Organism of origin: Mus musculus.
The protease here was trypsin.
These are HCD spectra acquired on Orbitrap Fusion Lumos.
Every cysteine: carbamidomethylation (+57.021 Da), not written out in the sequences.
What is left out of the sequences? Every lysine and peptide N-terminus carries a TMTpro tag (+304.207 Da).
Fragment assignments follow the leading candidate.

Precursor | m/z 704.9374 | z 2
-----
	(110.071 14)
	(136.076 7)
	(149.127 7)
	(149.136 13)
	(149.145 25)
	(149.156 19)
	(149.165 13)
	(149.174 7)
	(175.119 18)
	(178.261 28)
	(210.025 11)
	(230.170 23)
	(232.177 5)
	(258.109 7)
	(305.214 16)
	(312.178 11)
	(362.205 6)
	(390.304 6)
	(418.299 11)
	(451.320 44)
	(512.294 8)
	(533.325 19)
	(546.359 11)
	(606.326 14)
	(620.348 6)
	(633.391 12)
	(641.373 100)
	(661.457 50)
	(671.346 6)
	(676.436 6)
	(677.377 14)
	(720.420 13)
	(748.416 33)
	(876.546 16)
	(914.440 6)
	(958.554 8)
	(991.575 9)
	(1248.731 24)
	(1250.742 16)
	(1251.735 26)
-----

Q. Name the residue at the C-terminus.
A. K, that is, lysine.

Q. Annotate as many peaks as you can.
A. 451.320 y(1) | 661.457 y(3) | 876.546 y(6) | 991.575 y(7) | 418.299 b(1) | 533.325 b(2) | 677.377 b(4) | 748.416 b(5) | 958.554 b(7) | 390.304 a(1) | 720.420 a(5) | 305.214 tag ion

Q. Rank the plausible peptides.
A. LDSGAPIK
Match probability: 99%
Also possible: none in contention

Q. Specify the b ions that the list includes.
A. b1, b2, b4, b5 and b7.

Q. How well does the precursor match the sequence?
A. We calculate m/z 704.9364, so the error is +1.4 ppm.